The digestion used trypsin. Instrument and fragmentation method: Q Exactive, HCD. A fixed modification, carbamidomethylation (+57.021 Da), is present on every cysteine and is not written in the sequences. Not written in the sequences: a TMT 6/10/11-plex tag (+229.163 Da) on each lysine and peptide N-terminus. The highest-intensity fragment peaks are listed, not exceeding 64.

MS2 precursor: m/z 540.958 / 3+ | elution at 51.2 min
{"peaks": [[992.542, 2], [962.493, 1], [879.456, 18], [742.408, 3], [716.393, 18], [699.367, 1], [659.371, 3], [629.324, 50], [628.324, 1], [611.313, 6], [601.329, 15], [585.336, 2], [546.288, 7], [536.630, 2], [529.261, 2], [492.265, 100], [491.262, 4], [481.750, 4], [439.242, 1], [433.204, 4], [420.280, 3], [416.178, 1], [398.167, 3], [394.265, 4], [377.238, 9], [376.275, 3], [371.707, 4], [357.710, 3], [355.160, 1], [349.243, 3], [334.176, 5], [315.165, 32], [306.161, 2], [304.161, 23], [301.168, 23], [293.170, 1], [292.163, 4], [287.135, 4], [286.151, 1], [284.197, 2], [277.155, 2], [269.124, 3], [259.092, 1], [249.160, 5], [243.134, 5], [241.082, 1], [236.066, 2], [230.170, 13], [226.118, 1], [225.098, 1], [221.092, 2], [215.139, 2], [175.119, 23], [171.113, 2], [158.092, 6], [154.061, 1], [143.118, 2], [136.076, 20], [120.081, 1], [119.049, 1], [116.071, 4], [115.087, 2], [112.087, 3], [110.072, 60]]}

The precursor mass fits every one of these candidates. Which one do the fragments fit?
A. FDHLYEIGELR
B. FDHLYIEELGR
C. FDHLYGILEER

FDHLYGILEER, choice C. Matched ions (b and y): 10 for A, 10 for B and 16 for C.

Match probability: 0.99
Peak annotations: Imm-H (110.072), Imm-R-NH3 (112.087), Imm-F (120.081), Imm-Y (136.076), int GI-CO (143.118), y(1)-NH3 (158.092), int GI (171.113), y(1) (175.119), int LE-CO (215.139), int YG (221.092), tag ion (230.170), int EE-H2O (241.082), int LE (243.134), int LY-CO (249.160), int EE (259.092), int LY (277.155), int GIL (284.197), y(2)-H2O (286.151), y(2)-NH3 (287.135), y(2) (304.161), b(3)-H2O++ (306.161), b(3)++ (315.165), int LYG (334.176), a(1) (349.243), b(4)++ (371.707), b(1) (377.238), y(3)-NH3 (416.178), y(3) (433.204), b(6)++ (481.750), b(2) (492.265), y(4)-NH3 (529.261), y(4) (546.288), a(3) (601.329), b(3)-H2O (611.313), b(3) (629.324), y(5) (659.371), y(6)-NH3 (699.367), y(6) (716.393), b(4) (742.408), y(7) (879.456), b(6) (962.493), y(8) (992.542)